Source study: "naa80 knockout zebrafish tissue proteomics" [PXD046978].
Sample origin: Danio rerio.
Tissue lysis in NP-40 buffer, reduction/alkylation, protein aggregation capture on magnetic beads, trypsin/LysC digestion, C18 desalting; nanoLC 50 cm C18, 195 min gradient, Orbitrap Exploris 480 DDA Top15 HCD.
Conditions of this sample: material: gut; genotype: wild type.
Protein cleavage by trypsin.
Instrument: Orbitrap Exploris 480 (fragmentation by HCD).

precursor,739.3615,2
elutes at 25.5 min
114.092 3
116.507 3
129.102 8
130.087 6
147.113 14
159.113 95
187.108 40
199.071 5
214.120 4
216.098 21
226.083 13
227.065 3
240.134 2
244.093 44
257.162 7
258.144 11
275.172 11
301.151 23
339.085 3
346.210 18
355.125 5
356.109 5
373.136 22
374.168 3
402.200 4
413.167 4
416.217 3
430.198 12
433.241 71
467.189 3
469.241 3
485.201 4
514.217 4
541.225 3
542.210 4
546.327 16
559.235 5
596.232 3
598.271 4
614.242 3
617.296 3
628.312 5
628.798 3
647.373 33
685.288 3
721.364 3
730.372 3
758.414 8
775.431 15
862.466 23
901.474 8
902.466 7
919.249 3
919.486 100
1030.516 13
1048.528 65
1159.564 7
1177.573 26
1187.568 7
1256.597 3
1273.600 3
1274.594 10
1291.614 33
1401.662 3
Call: SVNEEGSQTISAQK
Reliability: near certain
Formula: C59H100N18O26 | Precursor mass error: +1.9 ppm | Intensity explained: 90% | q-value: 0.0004 | Measured neutral mass: 1476.708 Da | Specificity: one end was not made by the enzyme | Residues whose order the peaks leave open: S1-V2
Identified fragments:
114.092 3 [none]
116.507 3 [none]
129.102 8 [y1-H2O]
130.087 6 [y1-NH3]
147.113 14 [y1]
159.113 95 [a2]
187.108 40 [b2]
199.071 5 [none]
214.120 4 [int. VN]
216.098 21 [int. SQ]
226.083 13 [int. NE-H2O]
227.065 3 [none]
240.134 2 [none]
244.093 44 [int. NE]
257.162 7 [y2-H2O]
258.144 11 [y2-NH3]
275.172 11 [y2]
301.151 23 [b3]
339.085 3 [none]
346.210 18 [y3]
355.125 5 [int. NEE-H2O]
356.109 5 [none]
373.136 22 [int. NEE]
374.168 3 [int. GSQT]
402.200 4 [a4]
413.167 4 [b4-NH3]
416.217 3 [y4-NH3]
430.198 12 [b4]
433.241 71 [y4]
467.189 3 [none]
469.241 3 [none]
485.201 4 [none]
514.217 4 [none]
541.225 3 [b5-H2O]
542.210 4 [b5-NH3]
546.327 16 [y5]
559.235 5 [b5]
596.232 3 [none]
598.271 4 [none]
614.242 3 [none]
617.296 3 [none]
628.312 5 [none]
628.798 3 [none]
647.373 33 [y6]
685.288 3 [none]
721.364 3 [none]
730.372 3 [none]
758.414 8 [none]
775.431 15 [y7]
862.466 23 [y8]
901.474 8 [y9-H2O]
902.466 7 [y9-NH3]
919.249 3 [none]
919.486 100 [y9]
1030.516 13 [y10-H2O]
1048.528 65 [y10]
1159.564 7 [y11-H2O]
1177.573 26 [y11]
1187.568 7 [none]
1256.597 3 [none]
1273.600 3 [y12-H2O]
1274.594 10 [y12-NH3]
1291.614 33 [y12]
1401.662 3 [none]